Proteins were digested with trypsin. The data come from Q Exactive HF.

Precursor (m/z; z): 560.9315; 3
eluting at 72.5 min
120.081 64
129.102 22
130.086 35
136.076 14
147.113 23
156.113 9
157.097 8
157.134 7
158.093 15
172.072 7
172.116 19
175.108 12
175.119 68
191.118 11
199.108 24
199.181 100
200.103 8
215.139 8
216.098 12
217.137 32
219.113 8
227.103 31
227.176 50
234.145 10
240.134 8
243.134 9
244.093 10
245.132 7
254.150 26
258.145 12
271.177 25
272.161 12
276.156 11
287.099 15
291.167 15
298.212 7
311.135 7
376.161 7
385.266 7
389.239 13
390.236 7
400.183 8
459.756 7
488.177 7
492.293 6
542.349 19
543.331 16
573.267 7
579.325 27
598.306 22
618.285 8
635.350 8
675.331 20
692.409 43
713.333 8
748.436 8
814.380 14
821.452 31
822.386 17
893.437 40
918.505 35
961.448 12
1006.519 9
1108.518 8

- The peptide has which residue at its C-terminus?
  Arginine, i.e. R.

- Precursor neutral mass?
  A neutral mass of 1679.773 Da follows from (m/z − 1.00728) × 3.

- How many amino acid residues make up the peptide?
  The peptide has 14 residues.

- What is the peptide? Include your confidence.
  MLEAQFFTDTGQHR [very high, 99%]

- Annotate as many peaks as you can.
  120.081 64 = immonium F
129.102 22 = ?
130.086 35 = ?
136.076 14 = ?
147.113 23 = ?
156.113 9 = ?
157.097 8 = ?
157.134 7 = ?
158.093 15 = y1-NH3
172.072 7 = ?
172.116 19 = ?
175.108 12 = ?
175.119 68 = y1
191.118 11 = ?
199.108 24 = ?
199.181 100 = ?
200.103 8 = ?
215.139 8 = ?
216.098 12 = ?
217.137 32 = a2
219.113 8 = ?
227.103 31 = ?
227.176 50 = ?
234.145 10 = ?
240.134 8 = ?
243.134 9 = ?
244.093 10 = ?
245.132 7 = b2
254.150 26 = ?
258.145 12 = ?
271.177 25 = ?
272.161 12 = ?
276.156 11 = ?
287.099 15 = ?
291.167 15 = ?
298.212 7 = ?
311.135 7 = ?
376.161 7 = ?
385.266 7 = ?
389.239 13 = ?
390.236 7 = ?
400.183 8 = ?
459.756 7 = ?
488.177 7 = ?
492.293 6 = ?
542.349 19 = ?
543.331 16 = ?
573.267 7 = b5
579.325 27 = ?
598.306 22 = y5
618.285 8 = ?
635.350 8 = ?
675.331 20 = ?
692.409 43 = ?
713.333 8 = y6
748.436 8 = ?
814.380 14 = y7
821.452 31 = ?
822.386 17 = ?
893.437 40 = ?
918.505 35 = ?
961.448 12 = y8
1006.519 9 = ?
1108.518 8 = y9
Likely also present: ILAFDGNLEK [z=2] - y1 147.113, b2 227.176, y2 276.156, b3 298.212, y3 389.239, y6 675.331, y8 893.437, y9 1006.519